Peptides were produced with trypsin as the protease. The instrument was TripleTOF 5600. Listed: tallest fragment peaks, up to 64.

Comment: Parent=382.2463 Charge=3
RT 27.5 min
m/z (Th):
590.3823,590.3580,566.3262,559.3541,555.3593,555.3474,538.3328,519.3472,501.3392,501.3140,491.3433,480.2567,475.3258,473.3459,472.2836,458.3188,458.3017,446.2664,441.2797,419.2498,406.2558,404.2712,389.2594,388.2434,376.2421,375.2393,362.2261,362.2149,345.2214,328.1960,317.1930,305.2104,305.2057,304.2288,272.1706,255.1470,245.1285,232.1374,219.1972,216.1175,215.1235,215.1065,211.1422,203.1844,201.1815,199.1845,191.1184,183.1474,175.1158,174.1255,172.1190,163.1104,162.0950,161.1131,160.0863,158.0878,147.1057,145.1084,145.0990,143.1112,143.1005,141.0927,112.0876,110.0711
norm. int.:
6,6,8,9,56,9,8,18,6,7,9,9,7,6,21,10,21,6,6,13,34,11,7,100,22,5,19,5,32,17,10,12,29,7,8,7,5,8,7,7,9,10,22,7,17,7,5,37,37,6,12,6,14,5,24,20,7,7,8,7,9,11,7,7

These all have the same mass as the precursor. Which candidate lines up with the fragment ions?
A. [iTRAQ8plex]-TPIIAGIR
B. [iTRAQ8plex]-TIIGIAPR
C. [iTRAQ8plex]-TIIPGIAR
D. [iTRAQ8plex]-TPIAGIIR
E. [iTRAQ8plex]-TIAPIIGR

It's E: [iTRAQ8plex]-TIAPIIGR. Matched b and y fragment ions: 3 for A, 4 for B, 3 for C, 3 for D and 8 for E.

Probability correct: 99%
Explained peaks: [(158.09, "y1-NH3"), (175.12, "y1"), (232.14, "y2"), (305.21, "intact tag"), (328.20, "y3-NH3"), (345.22, "y3"), (376.24, "precursor-H2O(3+)"), (406.26, "b1"), (441.28, "y4-NH3"), (458.30, "y4"), (491.34, "a2"), (501.34, "b2-H2O"), (519.35, "b2"), (538.33, "y5-NH3"), (555.36, "y5"), (590.38, "b3")]